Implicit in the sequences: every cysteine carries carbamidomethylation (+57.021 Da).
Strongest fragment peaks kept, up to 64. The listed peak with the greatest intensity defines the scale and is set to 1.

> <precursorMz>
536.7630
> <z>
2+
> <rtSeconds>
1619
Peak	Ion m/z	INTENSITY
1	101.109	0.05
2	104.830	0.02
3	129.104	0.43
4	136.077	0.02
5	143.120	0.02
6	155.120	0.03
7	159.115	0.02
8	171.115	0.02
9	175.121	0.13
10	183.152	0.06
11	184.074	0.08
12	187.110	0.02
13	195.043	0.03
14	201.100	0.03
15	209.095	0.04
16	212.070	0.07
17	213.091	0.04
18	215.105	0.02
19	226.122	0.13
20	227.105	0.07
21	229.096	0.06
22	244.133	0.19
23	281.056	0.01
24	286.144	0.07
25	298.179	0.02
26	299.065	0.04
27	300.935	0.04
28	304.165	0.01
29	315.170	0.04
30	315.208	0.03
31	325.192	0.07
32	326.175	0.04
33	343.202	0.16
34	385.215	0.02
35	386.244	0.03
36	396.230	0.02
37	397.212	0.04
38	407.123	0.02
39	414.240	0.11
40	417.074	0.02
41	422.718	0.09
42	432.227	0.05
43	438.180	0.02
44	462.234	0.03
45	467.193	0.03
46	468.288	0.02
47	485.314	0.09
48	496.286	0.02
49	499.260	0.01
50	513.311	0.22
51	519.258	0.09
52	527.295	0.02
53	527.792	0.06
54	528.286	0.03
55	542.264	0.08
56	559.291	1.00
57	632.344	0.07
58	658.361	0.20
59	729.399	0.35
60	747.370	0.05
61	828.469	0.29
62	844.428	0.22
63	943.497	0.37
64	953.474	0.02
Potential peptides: {"NNPDLSGAER": "fairly high"}
Modified residues: none; Monoisotopic mass: 1071.4945 Da; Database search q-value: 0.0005; Measured neutral mass: 1071.511 Da; Order not fixed by the main ion series: G7-A8
Ion assignments:
y8: 844.428
y1: 175.121
y8++: 422.718
y5: 519.258
y6: 632.344
b2-NH3: 212.070
b2: 229.096
y7: 747.370
y4: 432.227
a2: 201.100
y2: 304.165
Likely interfering peptide: KDVAVPGTER (2+), giving b2 244.133, b3 343.202, b4 414.240, y4 462.234, b5 513.311, y5 559.291, y6 658.361, y7 729.399, y8 828.469, y9 943.497

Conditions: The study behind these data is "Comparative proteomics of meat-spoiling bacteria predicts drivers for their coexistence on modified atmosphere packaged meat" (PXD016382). Sample conditions: material: bacterial cells; medium: meat simulation medium; time: exponential growth phase. The protease here was trypsin. Acquired on Q Exactive HF-X with HCD.